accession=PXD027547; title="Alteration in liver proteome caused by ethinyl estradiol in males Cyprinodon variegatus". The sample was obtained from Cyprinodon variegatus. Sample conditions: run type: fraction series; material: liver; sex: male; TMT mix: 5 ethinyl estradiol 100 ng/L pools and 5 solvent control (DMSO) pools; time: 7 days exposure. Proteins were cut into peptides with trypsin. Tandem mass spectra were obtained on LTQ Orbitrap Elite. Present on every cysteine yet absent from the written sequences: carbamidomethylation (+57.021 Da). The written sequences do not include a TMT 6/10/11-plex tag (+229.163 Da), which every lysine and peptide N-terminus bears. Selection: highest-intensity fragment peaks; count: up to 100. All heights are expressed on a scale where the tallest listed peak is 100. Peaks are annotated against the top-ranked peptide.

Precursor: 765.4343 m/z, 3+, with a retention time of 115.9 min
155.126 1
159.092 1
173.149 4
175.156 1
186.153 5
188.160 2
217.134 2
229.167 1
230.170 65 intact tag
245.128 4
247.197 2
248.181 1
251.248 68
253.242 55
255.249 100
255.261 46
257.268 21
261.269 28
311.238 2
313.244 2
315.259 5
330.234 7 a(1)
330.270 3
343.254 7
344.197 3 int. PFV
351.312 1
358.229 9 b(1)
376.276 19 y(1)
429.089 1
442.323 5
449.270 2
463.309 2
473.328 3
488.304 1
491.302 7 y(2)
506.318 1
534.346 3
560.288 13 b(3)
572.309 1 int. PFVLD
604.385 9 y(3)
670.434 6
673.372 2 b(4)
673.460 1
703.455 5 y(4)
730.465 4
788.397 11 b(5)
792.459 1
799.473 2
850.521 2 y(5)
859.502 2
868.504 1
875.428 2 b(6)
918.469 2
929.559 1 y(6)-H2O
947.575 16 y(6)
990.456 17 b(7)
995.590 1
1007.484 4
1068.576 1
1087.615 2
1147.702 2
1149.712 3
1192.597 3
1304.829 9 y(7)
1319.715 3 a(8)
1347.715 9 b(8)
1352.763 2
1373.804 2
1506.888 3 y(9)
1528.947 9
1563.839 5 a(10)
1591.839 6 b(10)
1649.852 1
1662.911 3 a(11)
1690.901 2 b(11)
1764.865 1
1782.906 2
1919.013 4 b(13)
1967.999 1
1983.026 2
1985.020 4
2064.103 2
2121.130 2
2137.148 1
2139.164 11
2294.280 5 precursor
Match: QSDLDSDKPFVLDK
Estimated probability: 0.99
Theoretical neutral mass: 2293.2774 Da | Error: +1.6 ppm | Explained intensity: 34% | Source protein: 3-hydroxyisobutyryl-CoA hydrolase (A0A3Q2EJ06) | Location: 246-259 | Species: Cyprinodon variegatus | Order taken from the database: S2-D3
Probably mixed in: LVLDEPVASK/2 at m/z 764.97, with b(2) 442.323, y(2) 463.309, y(3) 534.346, b(4) 670.434, y(5) 730.465, b(5) 799.473, y(6) 859.502, b(7) 995.590, y(8) 1087.615